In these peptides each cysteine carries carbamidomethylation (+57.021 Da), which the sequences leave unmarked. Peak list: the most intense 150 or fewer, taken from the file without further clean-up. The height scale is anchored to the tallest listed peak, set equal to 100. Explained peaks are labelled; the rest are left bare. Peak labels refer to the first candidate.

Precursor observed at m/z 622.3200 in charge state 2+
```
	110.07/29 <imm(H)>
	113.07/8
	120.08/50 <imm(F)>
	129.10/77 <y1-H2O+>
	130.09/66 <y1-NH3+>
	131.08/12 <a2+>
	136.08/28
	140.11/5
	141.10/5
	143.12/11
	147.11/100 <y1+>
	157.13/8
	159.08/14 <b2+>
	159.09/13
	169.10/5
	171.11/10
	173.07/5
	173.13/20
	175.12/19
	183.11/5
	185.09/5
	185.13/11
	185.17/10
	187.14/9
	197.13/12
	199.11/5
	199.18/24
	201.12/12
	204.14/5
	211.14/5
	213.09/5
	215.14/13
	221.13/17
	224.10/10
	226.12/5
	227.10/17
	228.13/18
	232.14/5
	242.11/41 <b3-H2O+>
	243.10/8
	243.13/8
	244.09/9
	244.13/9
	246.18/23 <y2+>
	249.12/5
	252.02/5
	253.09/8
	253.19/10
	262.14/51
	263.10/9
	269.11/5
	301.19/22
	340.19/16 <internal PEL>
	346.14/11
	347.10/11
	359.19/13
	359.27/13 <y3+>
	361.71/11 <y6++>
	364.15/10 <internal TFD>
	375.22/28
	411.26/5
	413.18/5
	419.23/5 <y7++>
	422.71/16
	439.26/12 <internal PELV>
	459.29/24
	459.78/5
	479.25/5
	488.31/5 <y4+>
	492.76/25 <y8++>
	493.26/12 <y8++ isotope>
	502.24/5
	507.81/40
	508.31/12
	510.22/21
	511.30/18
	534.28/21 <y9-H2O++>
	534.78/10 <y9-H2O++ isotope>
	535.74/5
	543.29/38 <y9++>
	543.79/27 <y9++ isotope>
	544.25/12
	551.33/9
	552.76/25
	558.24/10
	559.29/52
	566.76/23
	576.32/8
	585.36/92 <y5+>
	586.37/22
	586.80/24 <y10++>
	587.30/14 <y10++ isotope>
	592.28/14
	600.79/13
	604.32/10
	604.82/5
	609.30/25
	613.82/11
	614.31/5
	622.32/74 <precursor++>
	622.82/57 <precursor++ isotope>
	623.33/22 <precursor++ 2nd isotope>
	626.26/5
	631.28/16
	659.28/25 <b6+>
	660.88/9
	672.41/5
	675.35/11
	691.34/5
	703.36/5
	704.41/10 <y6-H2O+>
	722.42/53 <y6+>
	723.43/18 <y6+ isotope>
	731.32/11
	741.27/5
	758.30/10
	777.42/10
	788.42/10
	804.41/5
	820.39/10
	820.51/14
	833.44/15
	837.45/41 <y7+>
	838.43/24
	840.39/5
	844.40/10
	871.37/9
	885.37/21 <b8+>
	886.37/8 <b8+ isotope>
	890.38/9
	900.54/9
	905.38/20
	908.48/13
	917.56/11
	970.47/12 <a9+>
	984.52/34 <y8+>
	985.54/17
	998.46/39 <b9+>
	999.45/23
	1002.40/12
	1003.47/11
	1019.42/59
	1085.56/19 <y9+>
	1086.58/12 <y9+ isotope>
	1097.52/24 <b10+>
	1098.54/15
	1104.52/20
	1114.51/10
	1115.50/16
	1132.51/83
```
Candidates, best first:
1) ASTFDHPELVK (confidence 0.99)
Molecular formula: C56H86N14O18 | Calculated monoisotopic mass: 1242.6245 Da | Precursor mass error: +0.8 ppm | Backbone bonds with an ion: 10 of 10 | Protein: T-complex protein 1 subunit beta (CCT2, P78371) | Taxon: Homo sapiens | Residues whose order the peaks leave open: none

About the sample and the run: Sample from Homo sapiens. Frag. method: HCD.